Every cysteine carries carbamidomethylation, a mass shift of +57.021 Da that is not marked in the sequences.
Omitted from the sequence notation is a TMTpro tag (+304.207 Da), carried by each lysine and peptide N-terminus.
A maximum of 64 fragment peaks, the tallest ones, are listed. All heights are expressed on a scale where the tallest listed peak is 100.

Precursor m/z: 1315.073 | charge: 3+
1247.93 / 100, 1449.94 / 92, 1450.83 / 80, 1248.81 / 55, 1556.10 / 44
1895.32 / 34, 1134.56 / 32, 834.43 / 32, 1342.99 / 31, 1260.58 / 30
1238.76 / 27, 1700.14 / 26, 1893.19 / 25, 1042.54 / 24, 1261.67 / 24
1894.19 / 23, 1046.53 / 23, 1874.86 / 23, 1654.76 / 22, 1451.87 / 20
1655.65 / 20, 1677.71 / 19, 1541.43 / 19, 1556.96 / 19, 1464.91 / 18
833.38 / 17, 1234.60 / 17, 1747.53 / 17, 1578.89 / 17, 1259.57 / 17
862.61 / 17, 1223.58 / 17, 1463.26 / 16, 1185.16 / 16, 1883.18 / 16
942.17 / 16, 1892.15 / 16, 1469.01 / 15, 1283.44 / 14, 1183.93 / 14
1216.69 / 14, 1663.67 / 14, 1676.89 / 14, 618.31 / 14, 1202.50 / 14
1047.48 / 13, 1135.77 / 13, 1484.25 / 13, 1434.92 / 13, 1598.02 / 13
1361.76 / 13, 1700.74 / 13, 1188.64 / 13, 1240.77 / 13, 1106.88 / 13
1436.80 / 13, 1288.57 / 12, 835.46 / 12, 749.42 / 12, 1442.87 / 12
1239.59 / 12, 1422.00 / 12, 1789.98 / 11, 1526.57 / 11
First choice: none found
Observed mass: 3942.197 Da

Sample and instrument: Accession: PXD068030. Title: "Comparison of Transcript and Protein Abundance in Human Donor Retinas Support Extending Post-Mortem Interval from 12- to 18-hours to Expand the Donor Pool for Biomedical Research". The sample was obtained from Homo sapiens. Sample conditions: material: retina (macular punch inferior to fovea); mixed in multiplex: post-mortem interval 12 h and 18 h, 7 donors; fraction: high pH fraction 30% acetonitrile. Digestion of the proteins employed trypsin. Tandem mass spectra were obtained on Orbitrap Eclipse by means of CID fragmentation. MS2 resolution: low (0.5 m/z tolerance).